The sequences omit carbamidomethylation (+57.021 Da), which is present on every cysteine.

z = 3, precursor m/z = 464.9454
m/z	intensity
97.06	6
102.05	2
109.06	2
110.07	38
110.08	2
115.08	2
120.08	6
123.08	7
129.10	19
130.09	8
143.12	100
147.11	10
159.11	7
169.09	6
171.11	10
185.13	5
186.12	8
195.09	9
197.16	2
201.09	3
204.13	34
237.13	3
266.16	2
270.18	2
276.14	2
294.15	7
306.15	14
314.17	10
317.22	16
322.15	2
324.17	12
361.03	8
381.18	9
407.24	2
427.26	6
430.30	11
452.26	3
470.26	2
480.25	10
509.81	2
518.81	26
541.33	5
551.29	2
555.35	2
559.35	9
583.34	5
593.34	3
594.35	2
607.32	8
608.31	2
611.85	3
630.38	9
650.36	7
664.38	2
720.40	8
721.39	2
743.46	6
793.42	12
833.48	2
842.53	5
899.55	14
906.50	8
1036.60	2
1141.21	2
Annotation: 147.11 y1 | 204.13 y2 | 317.22 y3 | 159.11 y3++ | 430.30 y4 | 559.35 y5 | 630.38 y6 | 743.46 y7 | 842.53 y8 | 899.55 y9 | 1036.60 y10 | 518.81 y10++ | 611.85 y12++ | 171.11 b2 | 551.29 b6 | 650.36 b7 | 129.10 y1-H2O | 130.09 y1-NH3 | 186.12 y2-H2O | 541.33 y5-H2O | 509.81 y10-H2O++ | 143.12 a2 | 185.13 int. LA | 195.09 int. HG | 201.09 int. AE | 237.13 int. VH | 270.18 int. GVL | 294.15 int. VHG | 306.15 int. SVH-H2O | 314.17 int. LAE | 324.17 int. SVH | 381.18 int. SVHG | 407.24 int. HGVL | 427.26 int. LAEL | 102.05 Imm-E | 110.07 Imm-H
Ranking:
1) GISVHGVLAELIGK 99%
Theoretical neutral mass: 1391.8136 Da
Explained intensity: 78%
Bonds covered: 11 of 13
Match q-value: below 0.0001
Taxon: Mytilus edulis

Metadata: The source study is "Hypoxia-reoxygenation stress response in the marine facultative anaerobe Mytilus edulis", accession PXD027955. The biological source of the sample is Mytilus edulis. Conditions of this sample: material: digestive gland mitochondria; extract: phosphoprotein enrichment; treatment: normoxic control. Proteolysis: trypsin. Recorded on Q Exactive.